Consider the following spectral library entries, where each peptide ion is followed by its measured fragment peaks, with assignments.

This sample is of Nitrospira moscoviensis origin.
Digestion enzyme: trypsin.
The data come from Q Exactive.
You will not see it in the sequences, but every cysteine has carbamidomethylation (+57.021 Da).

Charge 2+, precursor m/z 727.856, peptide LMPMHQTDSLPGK
110.071 23 immonium H
117.588 5
129.102 14 y1-H2O
130.086 8 y1-NH3
147.112 19 y1
169.133 34
186.122 6 y2-H2O
201.105 8 internal-MP-CO
204.133 23 y2
217.136 28 a2
229.099 6 internal-MP
245.131 8 b2
266.123 10 internal-HQ
269.106 5 internal-MH
283.175 9 y3-H2O
301.185 100 y3
366.157 10 internal-PMH
482.195 6 internal-HQTD
491.750 16 y9^2+
494.213 7 internal-PMHQ
501.296 5 y5
562.259 6
595.266 5 internal-PMHQT
605.797 14 y11^2+
664.301 5
710.280 7
717.371 6 y7
779.303 5
797.316 8
828.395 4 y8-NH3
836.186 5
845.422 7 y8
882.393 7
892.383 7
910.404 15
911.390 5
982.487 7 y9
983.477 4
1041.427 6 b9
1210.562 5
Chance of being right: 99%

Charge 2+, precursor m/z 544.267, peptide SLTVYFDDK
84.045 13
84.081 26 immonium K-NH3
86.097 100 immonium L/I
87.055 8
88.040 7 immonium D
101.071 8
102.055 10
110.071 13
112.087 7
120.080 27 immonium F
129.065 6
129.102 37 y1-H2O
130.086 16 y1-NH3
136.075 78 immonium Y
147.112 33 y1
155.118 11
159.076 6
173.128 100 a2
175.118 16
183.112 8 b2-H2O
183.148 5
187.143 6 internal-LT-CO
196.071 6
197.128 15 internal-LT-H2O
199.106 5
200.138 23
201.123 34 b2
215.138 12 internal-LT
223.107 6
262.139 21 y2
263.138 7 internal-VY
284.159 10 b3-H2O
302.168 7 b3
377.164 10 y3
517.253 6
524.231 7 y4
616.317 9
687.294 20 y5
703.348 7
887.408 6 y7
Chance of being right: 99%